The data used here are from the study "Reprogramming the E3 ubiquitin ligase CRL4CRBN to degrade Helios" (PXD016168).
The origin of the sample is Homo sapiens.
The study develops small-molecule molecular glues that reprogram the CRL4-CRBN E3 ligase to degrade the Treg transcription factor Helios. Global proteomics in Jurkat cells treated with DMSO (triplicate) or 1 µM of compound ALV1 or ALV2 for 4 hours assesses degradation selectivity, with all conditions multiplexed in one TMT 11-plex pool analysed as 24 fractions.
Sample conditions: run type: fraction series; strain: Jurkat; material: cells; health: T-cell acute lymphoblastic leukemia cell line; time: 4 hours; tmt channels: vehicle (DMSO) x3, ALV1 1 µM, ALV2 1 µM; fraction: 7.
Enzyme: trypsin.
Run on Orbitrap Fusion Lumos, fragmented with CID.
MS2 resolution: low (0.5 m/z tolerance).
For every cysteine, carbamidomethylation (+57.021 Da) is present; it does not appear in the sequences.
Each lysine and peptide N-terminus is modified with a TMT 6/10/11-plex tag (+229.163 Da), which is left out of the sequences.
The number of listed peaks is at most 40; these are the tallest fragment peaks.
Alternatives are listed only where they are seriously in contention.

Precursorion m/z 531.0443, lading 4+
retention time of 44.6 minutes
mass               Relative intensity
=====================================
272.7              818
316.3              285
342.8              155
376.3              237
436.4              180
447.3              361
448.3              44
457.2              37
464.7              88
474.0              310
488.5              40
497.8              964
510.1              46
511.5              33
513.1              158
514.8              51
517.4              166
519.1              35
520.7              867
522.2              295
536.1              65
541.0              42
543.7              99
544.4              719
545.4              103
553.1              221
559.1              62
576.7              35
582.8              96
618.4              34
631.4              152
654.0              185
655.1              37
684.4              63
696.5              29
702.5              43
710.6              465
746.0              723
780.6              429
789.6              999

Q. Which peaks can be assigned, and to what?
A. 789.6 [b13^2]; 497.8 [b12^3]; 272.7 [y3^2]; 746.0 [b12^2]; 544.4 [y3]; 710.6 [b11^2]; 780.6 [b13-H2O^2]; 447.3 [y2]; 474.0 [b11^3]; 316.3 [y4^2]; 376.3 [y1]; 654.0 [b10^2]; 436.4 [b10^3]; 631.4 [y4]; 545.4 [y3 iso1]; 582.8 [b15^3]; 684.4 [y5-H2O]; 448.3 [y2 iso1]; 702.5 [y5]; 618.4 [b9^2]

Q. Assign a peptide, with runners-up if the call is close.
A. MHPSLSHSEALASPAK [secure, 99%]

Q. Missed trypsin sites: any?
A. The peptide contains none.

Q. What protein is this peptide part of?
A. Rapamycin-insensitive companion of mTOR (RICTOR, Q6R327), residues 1341 to 1356.

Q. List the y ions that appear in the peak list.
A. y1, y2, y3, y4 and y5.